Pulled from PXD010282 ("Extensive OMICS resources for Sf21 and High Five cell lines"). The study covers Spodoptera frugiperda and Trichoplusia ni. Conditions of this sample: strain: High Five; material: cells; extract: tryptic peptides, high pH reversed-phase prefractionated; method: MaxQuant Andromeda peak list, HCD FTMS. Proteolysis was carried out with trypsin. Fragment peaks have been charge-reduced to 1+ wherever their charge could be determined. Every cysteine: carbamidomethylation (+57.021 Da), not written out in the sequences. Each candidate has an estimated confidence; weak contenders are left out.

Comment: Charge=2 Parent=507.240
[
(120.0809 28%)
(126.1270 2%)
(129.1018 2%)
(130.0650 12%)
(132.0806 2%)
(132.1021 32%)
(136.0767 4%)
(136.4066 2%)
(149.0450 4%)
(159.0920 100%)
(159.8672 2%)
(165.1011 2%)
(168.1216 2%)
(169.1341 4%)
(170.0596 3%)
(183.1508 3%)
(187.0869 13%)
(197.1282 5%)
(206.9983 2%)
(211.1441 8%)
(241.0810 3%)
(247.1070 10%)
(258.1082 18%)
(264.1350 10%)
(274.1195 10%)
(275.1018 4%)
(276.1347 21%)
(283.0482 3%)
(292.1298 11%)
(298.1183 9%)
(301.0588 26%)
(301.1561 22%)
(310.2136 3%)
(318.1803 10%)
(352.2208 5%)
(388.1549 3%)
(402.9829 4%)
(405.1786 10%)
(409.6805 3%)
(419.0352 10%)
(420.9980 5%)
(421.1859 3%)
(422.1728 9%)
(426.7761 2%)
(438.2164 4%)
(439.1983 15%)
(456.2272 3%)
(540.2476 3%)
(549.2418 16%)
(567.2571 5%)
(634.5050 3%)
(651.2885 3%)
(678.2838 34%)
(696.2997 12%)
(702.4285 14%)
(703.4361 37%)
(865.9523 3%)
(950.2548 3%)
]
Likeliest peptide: QYFQEWI, probability 98%
Mods: none
Elemental formula: C50H64N10O13
Calculated monoisotopic mass: 1012.4654 Da
Bond coverage: 5 of 6
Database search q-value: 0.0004
Protein's organism: Trichoplusia ni
Neutral mass: 1012.465 Da
Residues whose order the peaks leave open: Q1-Y2
Peaks accounted for: F immonium (120.0809), y1+ (132.1021), Y immonium (136.0767), W immonium (159.0920), int. QE (258.1082), a2+ (264.1350), b2-H2O+ (274.1195), b2-NH3+ (275.1018), int. FQ (276.1347), b2+ (292.1298), y2+ (318.1803), int. FQE (405.1786), b3-H2O+ (421.1859), b3-NH3+ (422.1728), b3+ (439.1983), b4-H2O+ (549.2418), b4+ (567.2571), b5-H2O+ (678.2838), b5+ (696.2997)